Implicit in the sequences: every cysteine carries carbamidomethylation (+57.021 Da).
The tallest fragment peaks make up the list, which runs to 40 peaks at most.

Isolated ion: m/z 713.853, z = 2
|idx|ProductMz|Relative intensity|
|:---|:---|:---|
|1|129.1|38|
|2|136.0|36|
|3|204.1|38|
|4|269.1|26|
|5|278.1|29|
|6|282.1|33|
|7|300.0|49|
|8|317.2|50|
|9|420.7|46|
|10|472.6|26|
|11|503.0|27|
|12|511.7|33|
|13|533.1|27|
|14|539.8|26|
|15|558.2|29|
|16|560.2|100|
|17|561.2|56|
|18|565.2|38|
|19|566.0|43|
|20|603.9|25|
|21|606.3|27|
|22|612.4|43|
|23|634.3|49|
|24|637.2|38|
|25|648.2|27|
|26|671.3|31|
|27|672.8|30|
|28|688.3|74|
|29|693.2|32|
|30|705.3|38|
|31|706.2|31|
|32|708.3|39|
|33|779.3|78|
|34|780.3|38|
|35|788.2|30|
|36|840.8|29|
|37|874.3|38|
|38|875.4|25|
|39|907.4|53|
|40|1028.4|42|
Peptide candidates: {"LENYQAAVEAYR": "90%"}
Modified residues: none | Matched intensity: 21% | Cleavages seen: 4 of 11 | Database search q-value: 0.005 | Organism: Trichodesmium erythraeum | Precursor neutral mass: 1425.691 Da
Assigned peaks: imm Y (136.0) | b4-NH3 (503.0) | y5 (637.2) | b5 (648.2) | y6 (708.3) | y7 (779.3) | y7 M+1 (780.3) | y8 (907.4)

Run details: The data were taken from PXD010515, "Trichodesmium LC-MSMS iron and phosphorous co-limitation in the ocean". Biological source: Trichodesmium erythraeum IMS101. Conditions of this sample: strain: IMS101. The sample was digested using trypsin. Data acquired on Orbitrap Fusion. Fragment m/z values are accurate only to about 0.5.